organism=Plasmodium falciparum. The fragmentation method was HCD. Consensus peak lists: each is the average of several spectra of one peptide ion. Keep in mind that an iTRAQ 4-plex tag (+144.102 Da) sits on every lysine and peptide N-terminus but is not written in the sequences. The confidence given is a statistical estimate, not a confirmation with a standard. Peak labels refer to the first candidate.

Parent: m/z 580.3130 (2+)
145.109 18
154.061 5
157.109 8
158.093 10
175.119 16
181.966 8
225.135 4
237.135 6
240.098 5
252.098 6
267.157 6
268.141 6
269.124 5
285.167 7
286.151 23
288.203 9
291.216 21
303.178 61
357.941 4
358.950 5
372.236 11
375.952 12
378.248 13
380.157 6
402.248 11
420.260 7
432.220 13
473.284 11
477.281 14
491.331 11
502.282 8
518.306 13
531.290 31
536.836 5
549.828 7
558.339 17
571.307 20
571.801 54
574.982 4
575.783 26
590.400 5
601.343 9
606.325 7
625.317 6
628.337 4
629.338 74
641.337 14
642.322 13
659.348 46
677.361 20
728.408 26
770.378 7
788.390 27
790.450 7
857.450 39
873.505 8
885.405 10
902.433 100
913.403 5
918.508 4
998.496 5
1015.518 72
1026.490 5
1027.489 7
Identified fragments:
175.12 → y1
303.18 → y2
432.22 → y3
531.29 → y4
659.35 → y5
788.39 → y6
902.43 → y7
372.24 → b2
629.34 → b4
728.41 → b5
857.45 → b6
157.11 → y1-H2O
158.09 → y1-NH3
285.17 → y2-H2O
286.15 → y2-NH3
641.34 → y5-H2O
642.32 → y5-NH3
770.38 → y6-H2O
885.41 → y7-NH3
473.28 → a3
601.34 → a4
571.31 → precursor-H2O²⁺
571.80 → precursor-NH3²⁺
145.11 → cleaved tag
Top candidate: LNEQVEQR
Confidence in the match: 99%
Modifications: only the fixed ones
Intensity explained: 62%
Backbone bonds with an ion: 7 of 7
Residues the ladder does not order: none